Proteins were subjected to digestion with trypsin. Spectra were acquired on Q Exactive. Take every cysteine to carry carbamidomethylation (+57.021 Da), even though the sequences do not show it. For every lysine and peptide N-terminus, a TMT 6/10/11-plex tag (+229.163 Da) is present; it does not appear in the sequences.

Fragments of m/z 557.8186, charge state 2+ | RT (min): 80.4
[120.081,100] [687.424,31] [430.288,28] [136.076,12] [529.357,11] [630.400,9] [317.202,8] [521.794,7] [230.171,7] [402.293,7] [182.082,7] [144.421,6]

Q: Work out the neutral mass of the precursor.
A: In daltons, 1113.623, from (m/z − 1.00728) × 2.

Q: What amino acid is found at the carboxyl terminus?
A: Tyrosine, written Y.

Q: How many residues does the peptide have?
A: The peptide is 8 residues long.

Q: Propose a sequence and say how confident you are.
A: SLVTGVFY (0.99)

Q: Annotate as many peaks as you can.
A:
182.082 y1
317.202 b1
430.288 b2
529.357 b3
630.400 b4
687.424 b5
402.293 a2
120.081 immonium F
136.076 immonium Y
230.171 intact tag

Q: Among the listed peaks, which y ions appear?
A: y1.

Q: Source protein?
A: Collagen alpha-1(VI) chain (col6a1, A0AB32U3A8), residues 1025 to 1032.

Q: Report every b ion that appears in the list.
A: b1, b2, b3, b4 and b5.